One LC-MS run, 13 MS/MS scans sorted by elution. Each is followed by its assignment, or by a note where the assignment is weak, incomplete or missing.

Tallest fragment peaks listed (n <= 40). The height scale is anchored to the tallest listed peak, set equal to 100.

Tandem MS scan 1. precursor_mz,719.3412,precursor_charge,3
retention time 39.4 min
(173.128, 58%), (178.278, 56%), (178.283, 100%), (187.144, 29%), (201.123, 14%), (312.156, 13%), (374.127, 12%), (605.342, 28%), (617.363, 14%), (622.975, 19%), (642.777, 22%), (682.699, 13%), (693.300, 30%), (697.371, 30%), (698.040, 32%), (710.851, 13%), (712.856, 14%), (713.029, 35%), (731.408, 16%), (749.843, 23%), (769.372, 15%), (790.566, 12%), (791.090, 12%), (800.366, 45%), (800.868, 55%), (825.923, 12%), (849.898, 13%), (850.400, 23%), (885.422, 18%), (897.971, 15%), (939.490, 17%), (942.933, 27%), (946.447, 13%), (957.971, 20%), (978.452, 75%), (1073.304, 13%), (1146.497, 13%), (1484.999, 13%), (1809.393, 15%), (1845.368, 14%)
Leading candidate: SIADAVTLTNDEHGVAHM(+15.99)MK
Confidence: 0.50
Could also be: SIADAVTLTNDEHGVAHMM(+15.99)K (prob. 0.40)
Positional isomers that this scan does not fully resolve.
Species: Bacillus subtilis; Observed mass: 2155.002 Da
What each peak is (first sequence): 642.777 (y11^2), 693.300 (y12^2), 749.843 (y13^2), 800.366 (y14^2), 849.898 (y15^2), 885.422 (y16^2), 942.933 (y17^2), 978.452 (y18^2), 201.123 (b2), 946.447 (y18-CH4SO^2), 173.128 (a2), 800.868 (y14^2 isotope), 850.400 (y15^2 isotope)

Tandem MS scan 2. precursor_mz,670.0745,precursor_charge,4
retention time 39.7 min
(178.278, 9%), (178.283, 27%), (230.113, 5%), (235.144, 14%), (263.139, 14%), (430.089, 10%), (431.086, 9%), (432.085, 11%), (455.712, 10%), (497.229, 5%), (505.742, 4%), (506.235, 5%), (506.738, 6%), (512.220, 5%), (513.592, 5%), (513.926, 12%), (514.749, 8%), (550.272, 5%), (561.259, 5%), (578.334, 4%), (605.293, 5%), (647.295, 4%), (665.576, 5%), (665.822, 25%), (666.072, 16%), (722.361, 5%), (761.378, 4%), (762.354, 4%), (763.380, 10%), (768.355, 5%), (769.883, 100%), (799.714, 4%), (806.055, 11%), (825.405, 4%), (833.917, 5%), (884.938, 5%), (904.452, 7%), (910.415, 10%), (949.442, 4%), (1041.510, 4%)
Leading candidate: VYIC[+71.0371]NVM[+15.9949]TQPGETLHYTAADHVK
Confidence: 0.90
Species: Bacillus subtilis; Observed mass: 2676.269 Da
What each peak is: 904.452 (y8), 1041.510 (y9), 769.883 (y14^2), 513.592 (y14^3), 833.917 (y15^2), 263.139 (b2), 550.272 (b4), 763.380 (b6), 910.415 (b7), 825.405 (y15-NH3^2), 949.442 (y17-NH3^2), 235.144 (a2), 665.576 (parent-H2O^4), 665.822 (parent-NH3^4), 230.113 (int TQ), 666.072 (parent-NH3^4 isotope)

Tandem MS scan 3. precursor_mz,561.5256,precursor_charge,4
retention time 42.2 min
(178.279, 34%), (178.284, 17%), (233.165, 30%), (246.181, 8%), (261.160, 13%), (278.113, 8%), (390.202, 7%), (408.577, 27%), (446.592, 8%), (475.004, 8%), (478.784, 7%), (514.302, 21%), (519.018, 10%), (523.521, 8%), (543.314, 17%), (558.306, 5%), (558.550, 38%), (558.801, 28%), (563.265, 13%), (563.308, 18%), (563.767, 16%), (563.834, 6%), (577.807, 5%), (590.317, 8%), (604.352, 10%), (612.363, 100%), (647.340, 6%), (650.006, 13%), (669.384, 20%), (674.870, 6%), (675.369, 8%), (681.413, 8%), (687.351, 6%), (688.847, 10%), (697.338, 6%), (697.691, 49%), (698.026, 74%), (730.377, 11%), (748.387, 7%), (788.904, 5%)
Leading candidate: none found
Observed mass: 2242.073 Da

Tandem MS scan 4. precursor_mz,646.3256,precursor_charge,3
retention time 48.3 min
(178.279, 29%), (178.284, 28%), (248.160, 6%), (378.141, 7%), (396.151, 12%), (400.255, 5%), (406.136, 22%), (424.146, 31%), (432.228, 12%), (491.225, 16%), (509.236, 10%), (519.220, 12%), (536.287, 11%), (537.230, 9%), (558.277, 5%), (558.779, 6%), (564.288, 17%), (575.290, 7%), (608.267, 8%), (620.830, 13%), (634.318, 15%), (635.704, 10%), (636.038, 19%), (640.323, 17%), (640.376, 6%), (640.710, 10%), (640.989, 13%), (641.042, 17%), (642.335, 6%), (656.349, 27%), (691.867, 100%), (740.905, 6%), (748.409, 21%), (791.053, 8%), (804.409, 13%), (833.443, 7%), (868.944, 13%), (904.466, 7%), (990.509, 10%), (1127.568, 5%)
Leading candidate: YEVYVVTTATNHPDSLK
Confidence: 0.40
Observed mass: 1935.955 Da
What each peak is: 642.335 (y12^2), 691.867 (y13^2), 1127.568 (b10), 537.230 (b4-H2O), 640.323 (parent-H2O^3)

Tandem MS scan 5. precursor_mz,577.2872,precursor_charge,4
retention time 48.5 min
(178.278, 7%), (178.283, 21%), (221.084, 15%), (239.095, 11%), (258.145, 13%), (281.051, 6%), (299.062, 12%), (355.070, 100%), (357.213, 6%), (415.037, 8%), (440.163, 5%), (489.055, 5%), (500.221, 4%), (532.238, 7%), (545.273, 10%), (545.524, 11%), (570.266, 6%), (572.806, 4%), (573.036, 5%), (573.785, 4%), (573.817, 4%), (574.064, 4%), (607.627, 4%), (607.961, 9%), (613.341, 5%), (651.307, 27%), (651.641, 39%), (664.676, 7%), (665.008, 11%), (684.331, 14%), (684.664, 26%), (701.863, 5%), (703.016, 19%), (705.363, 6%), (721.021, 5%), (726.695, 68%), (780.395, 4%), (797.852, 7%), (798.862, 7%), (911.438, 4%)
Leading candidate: GAADNM(+15.99)VTKPFLHQMPEYLK
Confidence: 0.90
PTMs: oxidation on M6; Species: Bacillus subtilis; Observed mass: 2305.120 Da
What each peak is: 780.395 (y6), 701.863 (y11^2), 664.676 (y16^3), 703.016 (y17^3), 726.695 (y18^3), 545.273 (y18^4), 573.036 (parent-NH3^4), 545.524 (y18^4 isotope), 665.008 (y16^3 isotope)

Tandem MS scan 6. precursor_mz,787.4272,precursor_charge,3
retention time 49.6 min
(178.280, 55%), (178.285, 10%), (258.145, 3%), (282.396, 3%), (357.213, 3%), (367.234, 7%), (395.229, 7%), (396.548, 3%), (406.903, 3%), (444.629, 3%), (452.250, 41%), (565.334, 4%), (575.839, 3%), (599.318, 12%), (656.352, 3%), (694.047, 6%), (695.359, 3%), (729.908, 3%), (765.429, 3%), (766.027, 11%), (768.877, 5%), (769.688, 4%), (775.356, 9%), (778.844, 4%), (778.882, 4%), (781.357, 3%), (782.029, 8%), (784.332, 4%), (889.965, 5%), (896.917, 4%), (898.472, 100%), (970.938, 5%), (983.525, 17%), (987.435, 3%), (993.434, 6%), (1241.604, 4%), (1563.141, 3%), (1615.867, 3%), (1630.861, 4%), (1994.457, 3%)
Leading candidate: [-17.0265]-QAVIGLPGGC[+71.0371]HLGPRPIDQHIK
Confidence: 0.60
Observed mass: 2359.260 Da
What each peak is: 898.472 (y16^2), 983.525 (y18^2), 395.229 (b4), 452.250 (b5), 565.334 (b6), 889.965 (y16-NH3^2), 367.234 (a4)

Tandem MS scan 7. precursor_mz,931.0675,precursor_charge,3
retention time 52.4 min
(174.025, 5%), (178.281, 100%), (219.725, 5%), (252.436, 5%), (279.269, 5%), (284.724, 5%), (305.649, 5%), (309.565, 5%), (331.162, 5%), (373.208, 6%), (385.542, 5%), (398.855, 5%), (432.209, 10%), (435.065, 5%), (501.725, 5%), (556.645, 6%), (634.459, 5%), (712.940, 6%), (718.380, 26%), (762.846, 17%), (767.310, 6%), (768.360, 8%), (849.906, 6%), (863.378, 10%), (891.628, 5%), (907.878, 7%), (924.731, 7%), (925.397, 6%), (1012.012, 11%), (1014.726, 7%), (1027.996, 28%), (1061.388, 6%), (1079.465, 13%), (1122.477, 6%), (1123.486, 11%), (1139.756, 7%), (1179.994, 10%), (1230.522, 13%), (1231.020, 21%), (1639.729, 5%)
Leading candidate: SDKTNSSTAMQDMREEAM(+15.99)QAADETK
Confidence: 0.25
Could also be: SDKTNSSTAM(+15.99)QDMREEAMQAADETK (prob. 0.20); SDKTNSSTAMQDM(+15.99)REEAMQAADETK (prob. 0.15)
Positional isomers that this scan does not fully resolve.
Observed mass: 2790.181 Da
What each peak is (first sequence): 1123.486 (y20^2), 1231.020 (y22^2), 331.162 (b3), 432.209 (b4), 925.397 (parent-NH3^3)

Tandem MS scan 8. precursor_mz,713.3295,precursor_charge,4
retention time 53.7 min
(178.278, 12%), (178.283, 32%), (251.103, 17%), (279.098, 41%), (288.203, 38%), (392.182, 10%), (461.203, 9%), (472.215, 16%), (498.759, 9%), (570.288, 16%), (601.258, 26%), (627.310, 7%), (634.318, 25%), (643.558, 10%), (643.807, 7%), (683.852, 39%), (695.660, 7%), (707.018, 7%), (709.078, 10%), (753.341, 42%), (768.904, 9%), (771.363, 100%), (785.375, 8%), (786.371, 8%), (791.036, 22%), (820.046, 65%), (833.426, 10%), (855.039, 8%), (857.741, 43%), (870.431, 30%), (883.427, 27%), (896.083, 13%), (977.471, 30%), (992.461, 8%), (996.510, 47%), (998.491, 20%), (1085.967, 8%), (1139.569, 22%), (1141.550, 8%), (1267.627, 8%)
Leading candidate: no reliable match
Observed mass: 2849.289 Da

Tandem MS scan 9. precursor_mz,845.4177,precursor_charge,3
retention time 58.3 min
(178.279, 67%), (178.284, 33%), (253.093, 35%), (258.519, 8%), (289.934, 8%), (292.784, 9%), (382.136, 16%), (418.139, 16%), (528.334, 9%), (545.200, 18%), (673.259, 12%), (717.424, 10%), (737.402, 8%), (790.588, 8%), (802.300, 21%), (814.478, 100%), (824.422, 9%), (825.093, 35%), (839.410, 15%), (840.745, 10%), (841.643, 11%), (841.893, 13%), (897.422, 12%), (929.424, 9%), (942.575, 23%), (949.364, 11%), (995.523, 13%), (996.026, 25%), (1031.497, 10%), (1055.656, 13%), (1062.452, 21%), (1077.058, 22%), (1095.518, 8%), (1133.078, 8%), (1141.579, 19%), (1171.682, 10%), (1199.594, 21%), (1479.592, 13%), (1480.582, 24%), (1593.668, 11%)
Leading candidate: HDEYGAEFIC[+71.0371]QDIKPAGIISTR
Confidence: 0.90
Species: Bacillus subtilis; Observed mass: 2533.231 Da
What each peak is: 717.424 (y7), 814.478 (y8), 942.575 (y9), 1055.656 (y10), 528.334 (y10^2), 995.523 (y18^2), 1077.058 (y19^2), 1141.579 (y20^2), 253.093 (b2), 382.136 (b3), 545.200 (b4), 673.259 (b6), 802.300 (b7), 949.364 (b8), 1062.452 (b9), 1479.592 (b12), 839.410 (parent-H2O^3), 418.139 (int C[+71.0371]QD), 996.026 (y18^2 isotope)

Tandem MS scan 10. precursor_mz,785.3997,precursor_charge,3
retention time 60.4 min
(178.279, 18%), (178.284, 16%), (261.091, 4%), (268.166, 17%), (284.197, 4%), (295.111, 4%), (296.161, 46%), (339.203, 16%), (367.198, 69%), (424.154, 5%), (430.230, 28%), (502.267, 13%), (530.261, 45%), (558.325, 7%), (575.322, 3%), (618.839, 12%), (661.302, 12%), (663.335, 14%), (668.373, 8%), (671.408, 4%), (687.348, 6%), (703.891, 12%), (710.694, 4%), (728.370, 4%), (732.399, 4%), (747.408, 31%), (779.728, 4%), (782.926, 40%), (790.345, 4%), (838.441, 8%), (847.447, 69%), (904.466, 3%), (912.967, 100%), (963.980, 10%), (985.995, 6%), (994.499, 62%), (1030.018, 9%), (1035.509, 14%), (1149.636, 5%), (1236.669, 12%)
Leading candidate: (-17.03)-QLAAYMEASAVSGGHQVLKPADK
Confidence: 0.99
PTMs: cyclisation to pyroglutamate on the N-terminus; Species: Bacillus subtilis; Observed mass: 2353.177 Da
What each peak is: 430.230 (y4), 558.325 (y5), 671.408 (y6), 1149.636 (y11), 575.322 (y11^2), 1236.669 (y12), 618.839 (y12^2), 668.373 (y13^2), 703.891 (y14^2), 747.408 (y15^2), 782.926 (y16^2), 847.447 (y17^2), 912.967 (y18^2), 994.499 (y19^2), 1030.018 (y20^2), 710.694 (y21^3), 296.161 (b3), 367.198 (b4), 530.261 (b5), 661.302 (b6), 790.345 (b7), 838.441 (y17-H2O^2), 268.166 (a3), 339.203 (a4), 502.267 (a5), 779.728 (parent-NH3^3), 261.091 (int ME), 295.111 (int YM), 424.154 (int YME)

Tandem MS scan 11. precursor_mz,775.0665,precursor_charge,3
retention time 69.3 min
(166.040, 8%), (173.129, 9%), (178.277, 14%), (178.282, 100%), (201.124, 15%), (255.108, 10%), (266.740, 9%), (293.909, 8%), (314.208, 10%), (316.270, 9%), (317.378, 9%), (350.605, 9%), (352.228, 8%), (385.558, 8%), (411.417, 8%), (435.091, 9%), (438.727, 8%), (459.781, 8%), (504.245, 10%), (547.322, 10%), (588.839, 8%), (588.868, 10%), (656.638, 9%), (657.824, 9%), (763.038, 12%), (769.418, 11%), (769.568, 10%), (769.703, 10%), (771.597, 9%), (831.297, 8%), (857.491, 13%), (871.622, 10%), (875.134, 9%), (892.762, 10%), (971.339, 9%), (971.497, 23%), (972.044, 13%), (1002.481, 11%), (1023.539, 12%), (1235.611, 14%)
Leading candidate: unidentified
Observed mass: 2322.178 Da

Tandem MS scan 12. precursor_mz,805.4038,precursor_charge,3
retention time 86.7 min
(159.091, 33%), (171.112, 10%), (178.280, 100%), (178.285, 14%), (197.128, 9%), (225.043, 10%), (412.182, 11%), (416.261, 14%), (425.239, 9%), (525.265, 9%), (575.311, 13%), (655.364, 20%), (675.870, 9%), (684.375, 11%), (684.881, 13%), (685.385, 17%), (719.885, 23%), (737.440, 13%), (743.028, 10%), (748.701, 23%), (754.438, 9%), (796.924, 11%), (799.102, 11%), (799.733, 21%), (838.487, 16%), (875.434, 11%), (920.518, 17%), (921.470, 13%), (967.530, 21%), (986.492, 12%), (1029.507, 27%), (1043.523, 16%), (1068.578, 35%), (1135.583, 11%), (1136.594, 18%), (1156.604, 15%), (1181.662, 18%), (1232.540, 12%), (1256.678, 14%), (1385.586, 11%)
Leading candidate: unassigned
Observed mass: 2413.190 Da

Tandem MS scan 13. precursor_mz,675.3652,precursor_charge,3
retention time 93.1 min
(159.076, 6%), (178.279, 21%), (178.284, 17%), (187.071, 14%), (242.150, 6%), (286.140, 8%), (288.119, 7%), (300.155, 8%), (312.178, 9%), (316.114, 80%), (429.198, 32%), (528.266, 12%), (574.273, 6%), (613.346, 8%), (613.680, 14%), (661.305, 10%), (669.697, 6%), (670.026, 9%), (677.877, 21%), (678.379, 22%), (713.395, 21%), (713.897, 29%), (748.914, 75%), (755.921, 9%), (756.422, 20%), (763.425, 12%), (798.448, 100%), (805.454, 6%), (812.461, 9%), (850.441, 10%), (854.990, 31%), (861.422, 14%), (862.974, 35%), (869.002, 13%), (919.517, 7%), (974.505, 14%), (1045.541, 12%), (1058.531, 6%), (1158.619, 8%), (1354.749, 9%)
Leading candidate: DAIQAALLAVEVC[+71.0371]AFYKK
Confidence: 0.45
Observed mass: 2023.074 Da
What each peak is: 1058.531 (y8), 763.425 (y13^2), 862.974 (y15^2), 919.517 (y16^2), 613.346 (y16^3), 187.071 (b2), 300.155 (b3), 159.076 (a2), 669.697 (parent-NH3^3), 613.680 (y16^3 isotope), 670.026 (parent-NH3^3 isotope)

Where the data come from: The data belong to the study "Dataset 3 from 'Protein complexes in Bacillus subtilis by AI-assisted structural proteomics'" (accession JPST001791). Sample species: Bacillus subtilis subsp. subtilis str. 168. Peptides were generated by digestion with trypsin. Recorded on Orbitrap Fusion Lumos.